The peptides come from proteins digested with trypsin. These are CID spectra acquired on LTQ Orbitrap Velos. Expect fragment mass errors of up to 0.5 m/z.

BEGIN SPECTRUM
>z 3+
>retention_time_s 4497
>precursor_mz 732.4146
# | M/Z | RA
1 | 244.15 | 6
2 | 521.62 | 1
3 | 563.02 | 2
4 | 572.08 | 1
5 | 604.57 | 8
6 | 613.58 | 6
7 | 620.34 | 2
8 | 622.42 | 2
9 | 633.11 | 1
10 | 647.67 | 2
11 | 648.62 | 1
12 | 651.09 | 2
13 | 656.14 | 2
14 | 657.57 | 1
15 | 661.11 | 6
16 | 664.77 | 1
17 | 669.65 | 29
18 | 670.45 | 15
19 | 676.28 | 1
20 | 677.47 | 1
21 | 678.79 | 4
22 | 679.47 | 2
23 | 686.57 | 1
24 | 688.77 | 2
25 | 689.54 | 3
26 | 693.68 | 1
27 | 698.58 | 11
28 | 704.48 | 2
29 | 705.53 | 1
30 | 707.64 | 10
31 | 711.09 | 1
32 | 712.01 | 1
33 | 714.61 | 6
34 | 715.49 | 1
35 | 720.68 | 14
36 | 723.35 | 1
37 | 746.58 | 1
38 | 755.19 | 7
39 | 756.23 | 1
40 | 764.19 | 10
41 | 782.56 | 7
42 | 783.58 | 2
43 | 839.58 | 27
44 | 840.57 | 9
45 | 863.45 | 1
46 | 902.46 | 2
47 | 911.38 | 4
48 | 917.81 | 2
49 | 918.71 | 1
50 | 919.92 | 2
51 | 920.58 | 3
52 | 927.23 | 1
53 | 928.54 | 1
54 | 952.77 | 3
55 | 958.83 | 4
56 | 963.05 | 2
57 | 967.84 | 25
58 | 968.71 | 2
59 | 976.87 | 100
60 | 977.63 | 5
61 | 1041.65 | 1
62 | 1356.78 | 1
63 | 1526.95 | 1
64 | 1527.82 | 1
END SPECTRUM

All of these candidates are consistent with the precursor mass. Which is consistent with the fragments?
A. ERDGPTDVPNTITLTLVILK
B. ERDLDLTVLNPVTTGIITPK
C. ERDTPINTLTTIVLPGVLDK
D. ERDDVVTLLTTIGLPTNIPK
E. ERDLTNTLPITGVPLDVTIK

Answer: D

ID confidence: 99%
Ion assignments: y2 (244.15), b11-H2O++ (613.58), y6 (669.65), y6 isotope (670.45), b12++ (678.79), y19+++ (689.54), b13-H2O++ (698.58), b13++ (707.64), b6 (714.61), b6 isotope (715.49), b14-H2O++ (755.19), b14++ (764.19), y7 (782.56), y7 isotope (783.58), y8 (839.58), y9 (952.77), b18-H2O++ (967.84), b18++ (976.87)